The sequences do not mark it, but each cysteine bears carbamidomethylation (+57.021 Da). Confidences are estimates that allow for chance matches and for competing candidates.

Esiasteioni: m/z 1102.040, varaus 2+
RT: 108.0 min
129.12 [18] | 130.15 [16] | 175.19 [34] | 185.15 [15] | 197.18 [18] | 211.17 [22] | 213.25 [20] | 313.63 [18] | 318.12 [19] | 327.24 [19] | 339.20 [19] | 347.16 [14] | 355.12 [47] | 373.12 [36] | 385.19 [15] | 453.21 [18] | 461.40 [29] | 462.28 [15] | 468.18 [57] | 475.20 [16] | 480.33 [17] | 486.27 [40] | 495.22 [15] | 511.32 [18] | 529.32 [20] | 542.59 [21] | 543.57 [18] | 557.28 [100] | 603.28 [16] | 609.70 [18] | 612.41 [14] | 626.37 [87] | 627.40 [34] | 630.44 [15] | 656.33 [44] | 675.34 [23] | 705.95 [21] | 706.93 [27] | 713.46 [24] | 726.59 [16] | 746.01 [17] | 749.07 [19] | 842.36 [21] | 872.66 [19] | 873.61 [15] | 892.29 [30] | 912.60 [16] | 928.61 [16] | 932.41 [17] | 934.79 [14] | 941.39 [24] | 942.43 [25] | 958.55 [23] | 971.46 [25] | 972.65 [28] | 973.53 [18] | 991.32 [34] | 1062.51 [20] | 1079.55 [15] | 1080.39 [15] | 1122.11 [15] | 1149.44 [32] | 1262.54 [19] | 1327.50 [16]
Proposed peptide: (+42.01)-DAGSIAVGEVISAVDESVDATR
Probability: 0.90
Elemental formula: C91H151N25O38; Calculated mass: 2202.0652 Da; Backbone bonds with an ion: 13 of 21; Order not shown by the fragments: D1-S4, D15-D19, A20-T21
Fragment matches: y1 at 175.19, b2-H2O at 211.17, y3 at 347.16, b4-H2O at 355.12, b4 at 373.12, b5-H2O at 468.18, b5 at 486.27, a6 at 529.32, b6 at 557.28, b7 at 656.33, b8 at 713.46, y14 2+ at 746.01, b9 at 842.36, y8 at 892.29, b10 at 941.39, y9 at 991.32, y10 at 1062.51, y11 at 1149.44, y12 at 1262.54

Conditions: The sample under study is from Salmonella phage SPN3US. Experimental condition: material: cells; medium: M9CA medium with glucose. Peptides were generated by digestion with trypsin. Data acquired on Orbitrap Fusion Lumos. The fragment scans are low resolution (about ±0.5 m/z).